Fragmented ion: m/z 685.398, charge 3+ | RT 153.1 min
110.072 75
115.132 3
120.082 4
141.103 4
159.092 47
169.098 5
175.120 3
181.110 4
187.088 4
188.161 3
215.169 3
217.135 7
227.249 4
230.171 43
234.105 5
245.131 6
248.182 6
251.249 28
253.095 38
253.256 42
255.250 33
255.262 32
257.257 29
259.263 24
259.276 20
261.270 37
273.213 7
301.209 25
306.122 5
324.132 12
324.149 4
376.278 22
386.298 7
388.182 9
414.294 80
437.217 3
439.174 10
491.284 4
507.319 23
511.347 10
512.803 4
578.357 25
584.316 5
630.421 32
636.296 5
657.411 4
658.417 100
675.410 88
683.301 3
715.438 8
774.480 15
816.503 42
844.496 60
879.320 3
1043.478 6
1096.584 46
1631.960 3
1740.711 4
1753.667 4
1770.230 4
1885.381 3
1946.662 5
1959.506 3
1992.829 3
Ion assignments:
376.28: y1
507.32: y2
578.36: y3
675.41: y4
774.48: y5
301.21: b1
414.29: b2
511.35: b3
658.42: b4
844.50: b5
491.28: b6^2
1096.58: b7
584.32: b8^2
273.21: a1
386.30: a2
630.42: a4
816.50: a5
141.10: int PA-CO
169.10: int PA
217.14: int PF-CO
245.13: int PF
253.10: int HD
324.13: int HDA
324.15: int WH
437.22: int HDAI
439.17: int WHD
683.30: int PFWHD
110.07: Imm-H
120.08: Imm-F
159.09: Imm-W
230.17: intact tag
Best match: (tmt)-ALPFWHDAIVPAMK(tmt) - confident, 99%
Share of listed intensity explained: 71%
Bonds covered: 13 of 13
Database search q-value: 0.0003
Source protein: phosphoglycerate mutase (2,3-diphosphoglycerate-dependent) (MGAL_10B040287, A0A8B6FA55)
Location: 161-174
Protein's organism: Mytilus galloprovincialis
Precursor neutral mass: 2053.172 Da
Residues whose order the peaks leave open: none

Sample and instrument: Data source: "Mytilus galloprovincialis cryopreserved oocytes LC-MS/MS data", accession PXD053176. This one is from Mytilus galloprovincialis. Conditions of this sample: material: oocytes; multiplexed conditions: seawater control, DMSO 1.5 M, ethylene glycol 1.5 M, each cryoprotectant with flash freezing or monitored slow freezing; fraction: 8. The proteins had been digested by trypsin. MS instrument: LTQ Orbitrap Elite.